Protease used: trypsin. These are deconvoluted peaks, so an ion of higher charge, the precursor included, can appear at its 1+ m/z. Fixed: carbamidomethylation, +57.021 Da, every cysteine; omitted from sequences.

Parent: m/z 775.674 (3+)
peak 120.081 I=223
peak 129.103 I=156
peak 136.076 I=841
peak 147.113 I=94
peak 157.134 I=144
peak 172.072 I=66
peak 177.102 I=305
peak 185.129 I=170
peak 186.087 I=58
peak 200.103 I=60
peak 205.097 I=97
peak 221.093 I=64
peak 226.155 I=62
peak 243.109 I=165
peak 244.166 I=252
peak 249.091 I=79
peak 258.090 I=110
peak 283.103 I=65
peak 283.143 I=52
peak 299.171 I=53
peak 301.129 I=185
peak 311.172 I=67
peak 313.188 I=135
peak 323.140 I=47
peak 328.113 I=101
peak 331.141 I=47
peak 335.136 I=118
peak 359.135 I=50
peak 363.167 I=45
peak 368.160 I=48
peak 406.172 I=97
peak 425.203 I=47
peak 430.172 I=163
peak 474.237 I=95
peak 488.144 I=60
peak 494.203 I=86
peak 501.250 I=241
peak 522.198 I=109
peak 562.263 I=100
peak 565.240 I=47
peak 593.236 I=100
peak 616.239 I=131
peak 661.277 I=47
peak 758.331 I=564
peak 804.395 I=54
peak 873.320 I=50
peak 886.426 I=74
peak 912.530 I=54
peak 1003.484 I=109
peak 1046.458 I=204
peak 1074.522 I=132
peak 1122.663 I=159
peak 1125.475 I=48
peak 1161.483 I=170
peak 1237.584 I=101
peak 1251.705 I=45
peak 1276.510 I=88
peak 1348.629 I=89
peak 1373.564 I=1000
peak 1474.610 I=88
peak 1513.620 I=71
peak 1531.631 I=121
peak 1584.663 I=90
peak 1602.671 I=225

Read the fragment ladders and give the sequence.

The precursor sits at m/z 775.674 with charge 3+, so the neutral mass is 2324.000 Da.

Reading the y ions from the C-terminus, with water plus a proton (19.018) as the start:
y1 147.113: +128.095 = K
y2 244.166: +97.053 = P
y4 501.250: +257.084 = a gap that could be C(+57.02) + P, or E + Q
y5 661.277: +160.027 = C(+57.02)
y6 758.331: +97.054 = P
y7 886.426: +128.095 = K
y8 1046.458: +160.032 = C(+57.02)
y9 1161.483: +115.025 = D
y10 1276.510: +115.027 = D
y11 1373.564: +97.054 = P
y12 1474.610: +101.046 = T
y13 1531.631: +57.021 = G
y14 1602.671: +71.040 = A
MH+ - last y ion: 722.34 = a stretch that the mass alone does not identify

b series | from N-terminus | start H+ (1.007):
b2 205.097: +204.090 = a gap that could be F + G
b3 368.160: +163.063 = Y

Joining the ladders at b 368.160 and y 1602.671: 355.18 = a stretch that the mass alone does not identify

From these steps alone: {204.090}Y{355.18}AGTPDDCKPC{257.084}PK.

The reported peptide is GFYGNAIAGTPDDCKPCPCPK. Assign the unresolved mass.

Gap 204.090 -> GF (204.090)
Gap 355.18 -> GNAI (355.186)
Gap 257.084 -> PC[Carbamidomethyl] (257.083)
Total: 2324.002 Da calculated, 2324.000 Da from the precursor.

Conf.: near certain, 99%
Ion assignments: 120.081 -> imm(F) | 129.103 -> y1-18 | 136.076 -> imm(Y) | 147.113 -> y1 | 157.134 -> internal-AI-28 | 172.072 -> internal-GN | 177.102 -> a2 | 185.129 -> internal-AI | 186.087 -> internal-NA | 205.097 -> b2 | 221.093 -> internal-YG | 226.155 -> y2-18 | 243.109 -> internal-GNA | 244.166 -> y2 | 258.090 -> internal-PC | 299.171 -> internal-NAI | 313.188 -> internal-AIAG | 328.113 -> internal-PDD | 331.141 -> y5(2+) | 335.136 -> internal-YGN | 368.160 -> b3 | 406.172 -> internal-YGNA | 488.144 -> internal-PDDC | 501.250 -> y4 | 522.198 -> b5-17 | 593.236 -> b6-17 | 616.239 -> internal-PDDCK | 661.277 -> y5 | 758.331 -> y6 | 886.426 -> y7 | 1046.458 -> y8 | 1161.483 -> y9 | 1276.510 -> y10 | 1373.564 -> y11 | 1474.610 -> y12 | 1513.620 -> y13-18 | 1531.631 -> y13 | 1584.663 -> y14-18 | 1602.671 -> y14